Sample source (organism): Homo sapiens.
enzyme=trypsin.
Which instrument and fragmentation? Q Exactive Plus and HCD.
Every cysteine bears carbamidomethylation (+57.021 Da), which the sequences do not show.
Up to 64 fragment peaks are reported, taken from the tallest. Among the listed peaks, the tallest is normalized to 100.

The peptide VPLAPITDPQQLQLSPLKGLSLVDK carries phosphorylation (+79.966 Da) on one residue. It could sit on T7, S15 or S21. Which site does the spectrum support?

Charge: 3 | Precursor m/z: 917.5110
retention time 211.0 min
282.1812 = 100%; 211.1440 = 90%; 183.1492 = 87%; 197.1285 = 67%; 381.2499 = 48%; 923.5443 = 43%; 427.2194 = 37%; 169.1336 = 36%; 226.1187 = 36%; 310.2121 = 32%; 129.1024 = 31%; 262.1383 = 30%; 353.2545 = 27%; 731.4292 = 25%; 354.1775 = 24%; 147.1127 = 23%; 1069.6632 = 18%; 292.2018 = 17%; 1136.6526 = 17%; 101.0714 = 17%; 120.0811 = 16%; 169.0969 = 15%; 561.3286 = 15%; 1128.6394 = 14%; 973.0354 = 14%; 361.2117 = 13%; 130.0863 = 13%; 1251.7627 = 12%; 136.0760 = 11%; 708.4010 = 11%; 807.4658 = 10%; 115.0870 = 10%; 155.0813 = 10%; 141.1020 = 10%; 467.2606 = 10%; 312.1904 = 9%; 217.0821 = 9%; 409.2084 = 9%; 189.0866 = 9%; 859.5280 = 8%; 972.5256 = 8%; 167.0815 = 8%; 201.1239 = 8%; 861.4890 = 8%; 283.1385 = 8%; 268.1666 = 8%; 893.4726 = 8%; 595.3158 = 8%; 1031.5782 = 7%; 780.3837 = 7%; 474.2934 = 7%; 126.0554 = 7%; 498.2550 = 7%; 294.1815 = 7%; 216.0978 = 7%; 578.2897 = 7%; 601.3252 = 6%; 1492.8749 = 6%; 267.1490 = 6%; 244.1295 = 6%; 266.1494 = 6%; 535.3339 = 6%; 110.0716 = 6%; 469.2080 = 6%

Evidence: y5 at 561.3286, y7 at 731.4292 and y10 at 1069.6632. Fits S15. Does not fit S21. Localization to S15 is in line with b8 at 807.4658 and y17++ at 972.5256; localization to T7 is not. The modification is on S15: VPLAPITDPQQLQLS[Phospho]PLKGLSLVDK.

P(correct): 99%
Explained peaks:
147.1127  y1
262.1383  y2
361.2117  y3
474.2934  y4
561.3286  y5
731.4292  y7
859.5280  y8
1069.6632  y10
535.3339  y10++
972.5256  y17++
197.1285  b2
310.2121  b3
381.2499  b4
807.4658  b8
129.1024  y1-H2O
130.0863  y1-NH3
244.1295  y2-H2O
1251.7627  y12-H3PO4
923.5443  y17-H3PO4++
1031.5782  y19-H3PO4++
1136.6526  y21-H3PO4++
292.2018  b3-H2O
169.1336  a2
353.2545  a4
282.1812  int PLA
294.1815  int PIT-H2O
312.1904  int PIT
354.1775  int PQQ
427.2194  int PITD
467.2606  int PQQL
469.2080  int DPQQ
595.3158  int PQQLQ
708.4010  int PQQLQL
101.0714  Q immonium
973.0354  y17++ iso1